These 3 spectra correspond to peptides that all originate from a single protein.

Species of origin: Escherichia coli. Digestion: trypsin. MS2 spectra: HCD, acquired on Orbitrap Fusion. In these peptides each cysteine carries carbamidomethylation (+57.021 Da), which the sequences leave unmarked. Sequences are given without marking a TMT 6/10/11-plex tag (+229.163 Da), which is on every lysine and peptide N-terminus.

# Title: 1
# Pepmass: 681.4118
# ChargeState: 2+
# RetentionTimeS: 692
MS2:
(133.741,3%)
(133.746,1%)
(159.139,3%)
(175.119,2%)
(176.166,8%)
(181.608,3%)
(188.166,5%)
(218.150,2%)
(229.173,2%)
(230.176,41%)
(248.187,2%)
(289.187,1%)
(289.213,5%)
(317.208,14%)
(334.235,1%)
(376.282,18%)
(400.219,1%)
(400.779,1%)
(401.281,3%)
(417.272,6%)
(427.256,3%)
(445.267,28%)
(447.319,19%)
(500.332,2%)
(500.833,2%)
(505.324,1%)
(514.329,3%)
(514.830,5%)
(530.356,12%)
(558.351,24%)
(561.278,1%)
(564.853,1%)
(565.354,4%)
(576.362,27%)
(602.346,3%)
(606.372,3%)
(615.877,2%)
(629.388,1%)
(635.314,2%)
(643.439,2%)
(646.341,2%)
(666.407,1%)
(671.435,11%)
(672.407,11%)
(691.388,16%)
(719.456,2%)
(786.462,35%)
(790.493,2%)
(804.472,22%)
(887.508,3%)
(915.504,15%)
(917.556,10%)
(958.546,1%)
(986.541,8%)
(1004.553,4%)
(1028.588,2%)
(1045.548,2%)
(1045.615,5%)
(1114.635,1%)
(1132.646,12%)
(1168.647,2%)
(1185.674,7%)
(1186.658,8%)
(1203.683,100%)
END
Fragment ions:
y1 +K: 376.282
y2 +A: 447.319
y3 +E: 576.362
y4 +D: 691.388
y5 +L: 804.472
y6 +I: 917.556
y7 +Q: 1045.615
b1 +S: 317.208
b2 +Q: 445.267
b3 +I: 558.351
b4 +L: 671.435
b5 +D: 786.462
b6 +E: 915.504
b7 +A: 986.541
y7-NH3: 1028.588
b2-H2O: 427.256
a1: 289.213
a2: 417.272
a3: 530.356
a4: 643.439
a6: 887.508
a7: 958.546
precursor-H2O++: 672.407
First choice: SQILDEAK (99%)

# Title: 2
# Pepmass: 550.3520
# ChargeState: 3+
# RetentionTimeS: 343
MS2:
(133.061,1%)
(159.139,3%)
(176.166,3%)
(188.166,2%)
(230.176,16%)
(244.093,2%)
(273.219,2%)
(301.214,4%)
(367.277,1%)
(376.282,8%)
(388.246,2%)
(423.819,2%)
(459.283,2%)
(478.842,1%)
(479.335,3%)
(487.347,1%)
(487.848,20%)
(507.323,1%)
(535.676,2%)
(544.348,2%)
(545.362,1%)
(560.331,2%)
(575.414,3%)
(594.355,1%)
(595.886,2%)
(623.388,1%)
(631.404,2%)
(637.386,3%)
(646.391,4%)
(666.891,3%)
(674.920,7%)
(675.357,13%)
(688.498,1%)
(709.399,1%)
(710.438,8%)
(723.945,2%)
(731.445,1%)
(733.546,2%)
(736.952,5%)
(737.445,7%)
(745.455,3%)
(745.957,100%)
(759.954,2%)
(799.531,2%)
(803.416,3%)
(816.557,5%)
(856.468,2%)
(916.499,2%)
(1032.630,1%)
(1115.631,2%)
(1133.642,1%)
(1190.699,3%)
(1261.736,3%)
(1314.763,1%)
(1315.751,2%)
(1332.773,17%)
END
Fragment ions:
y1 +K: 376.282
y2 +K: 733.546
y2++: 367.277
y3++ +L: 423.819
y4++ +Q: 487.848
y5++ +D: 545.362
y6++ +T: 595.886
y7++ +A: 631.404
y8++ +S: 674.920
b1 +A: 301.214
b2 +S: 388.246
b3 +A: 459.283
b4 +T: 560.331
b5 +D: 675.357
b6 +Q: 803.416
b7 +L: 916.499
b8++ +K: 637.386
y4-NH3++: 479.335
a1: 273.219
precursor-H2O+++: 544.348
First choice: ASATDQLKK (99%)

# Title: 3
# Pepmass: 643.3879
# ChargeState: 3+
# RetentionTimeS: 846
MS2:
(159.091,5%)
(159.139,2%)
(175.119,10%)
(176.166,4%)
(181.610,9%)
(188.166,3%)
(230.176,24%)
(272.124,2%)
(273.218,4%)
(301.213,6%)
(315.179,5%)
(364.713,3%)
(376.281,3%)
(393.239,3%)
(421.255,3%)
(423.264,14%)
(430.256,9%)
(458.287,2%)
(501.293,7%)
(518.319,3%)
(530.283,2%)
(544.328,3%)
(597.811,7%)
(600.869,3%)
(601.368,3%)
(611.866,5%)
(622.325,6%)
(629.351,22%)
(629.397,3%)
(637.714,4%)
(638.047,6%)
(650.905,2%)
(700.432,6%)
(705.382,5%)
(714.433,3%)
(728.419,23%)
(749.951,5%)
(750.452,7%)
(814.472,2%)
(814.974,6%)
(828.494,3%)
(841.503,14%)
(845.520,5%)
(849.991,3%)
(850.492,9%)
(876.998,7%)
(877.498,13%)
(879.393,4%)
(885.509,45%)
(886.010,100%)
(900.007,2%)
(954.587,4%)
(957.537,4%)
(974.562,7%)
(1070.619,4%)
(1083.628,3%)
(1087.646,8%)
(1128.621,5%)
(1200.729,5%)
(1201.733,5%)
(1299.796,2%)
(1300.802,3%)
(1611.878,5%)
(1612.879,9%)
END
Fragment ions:
y1 +R: 175.119
y5: 845.520
y5++: 423.264
y6 +E: 974.562
y7 +I: 1087.646
y7++: 544.328
y8 +I: 1200.729
y8++: 600.869
y9 +V: 1299.796
y10++ +Q: 714.433
y11++ +A: 749.951
y12++ +E: 814.472
b1 +A: 301.213
b2 +E: 430.256
b3 +A: 501.293
b4 +Q: 629.351
b5 +V: 728.419
b6 +I: 841.503
b7 +I: 954.587
b8 +E: 1083.628
y3-NH3: 629.397
y4-NH3: 700.432
y5-NH3: 828.494
y6-NH3: 957.537
y7-NH3: 1070.619
precursor-NH3+++: 637.714
y8++ 13C: 601.368
precursor-NH3+++ 13C: 638.047
y11++ 13C: 750.452
y8 13C: 1201.733
y9 13C: 1300.802
First choice: AEAQVIIEQANKR (99%)

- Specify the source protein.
  ATP synthase subunit b (atpF, P0ABA2).

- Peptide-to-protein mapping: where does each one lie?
  ASATDQLKK (59-67), AEAQVIIEQANKR (70-82), SQILDEAK (84-91).

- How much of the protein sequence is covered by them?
  30 out of 156 residues (19%).